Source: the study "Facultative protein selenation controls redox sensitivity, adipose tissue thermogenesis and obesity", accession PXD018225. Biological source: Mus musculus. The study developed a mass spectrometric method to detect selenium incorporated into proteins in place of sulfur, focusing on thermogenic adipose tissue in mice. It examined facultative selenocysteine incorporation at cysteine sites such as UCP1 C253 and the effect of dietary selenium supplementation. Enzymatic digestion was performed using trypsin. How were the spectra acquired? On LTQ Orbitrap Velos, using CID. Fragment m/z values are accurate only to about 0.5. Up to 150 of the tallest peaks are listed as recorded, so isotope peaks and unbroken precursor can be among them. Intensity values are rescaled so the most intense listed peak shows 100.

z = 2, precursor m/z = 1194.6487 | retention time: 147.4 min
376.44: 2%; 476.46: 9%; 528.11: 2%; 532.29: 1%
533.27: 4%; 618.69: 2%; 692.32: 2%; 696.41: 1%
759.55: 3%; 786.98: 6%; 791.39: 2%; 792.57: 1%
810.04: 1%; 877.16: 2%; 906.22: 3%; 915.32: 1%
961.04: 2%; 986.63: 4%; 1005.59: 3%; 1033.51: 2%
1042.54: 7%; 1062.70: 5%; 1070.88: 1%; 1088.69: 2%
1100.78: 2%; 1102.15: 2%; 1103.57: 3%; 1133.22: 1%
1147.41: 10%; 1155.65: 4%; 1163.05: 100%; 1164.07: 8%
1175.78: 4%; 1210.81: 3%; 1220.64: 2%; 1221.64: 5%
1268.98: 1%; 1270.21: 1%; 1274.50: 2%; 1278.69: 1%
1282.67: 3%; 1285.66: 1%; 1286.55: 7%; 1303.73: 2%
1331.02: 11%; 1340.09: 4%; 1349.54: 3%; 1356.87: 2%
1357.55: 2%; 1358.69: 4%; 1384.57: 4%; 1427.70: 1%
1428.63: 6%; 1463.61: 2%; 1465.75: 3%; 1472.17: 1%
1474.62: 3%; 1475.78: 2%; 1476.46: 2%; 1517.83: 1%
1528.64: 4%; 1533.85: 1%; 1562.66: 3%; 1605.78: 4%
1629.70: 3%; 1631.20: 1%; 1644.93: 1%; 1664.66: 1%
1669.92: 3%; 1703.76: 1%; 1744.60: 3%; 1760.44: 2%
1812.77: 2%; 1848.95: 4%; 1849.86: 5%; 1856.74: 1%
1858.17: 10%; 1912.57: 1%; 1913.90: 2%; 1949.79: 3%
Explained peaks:
* 759.55 = y6+
* 1100.78 = y8+
* 1356.87 = y11+
* 476.46 = b2+
* 1103.57 = b9+
* 1629.70 = b13+
* 692.32 = a4+
ID: (tmt)-FVPFAAVAAANC(nem)INIPLM(ox)R - 0.90
Modified residues: a TMT 6/10/11-plex tag on the N-terminus, N-ethylmaleimide on C12 and oxidation on M18 | Share of listed intensity explained: 7% | Bond coverage: 5 of 18 | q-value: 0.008 | Observed mass: 2387.283 Da | Order not shown by the fragments: F1-V2, P3-A8, A10-N11, C12-I13, N14-R19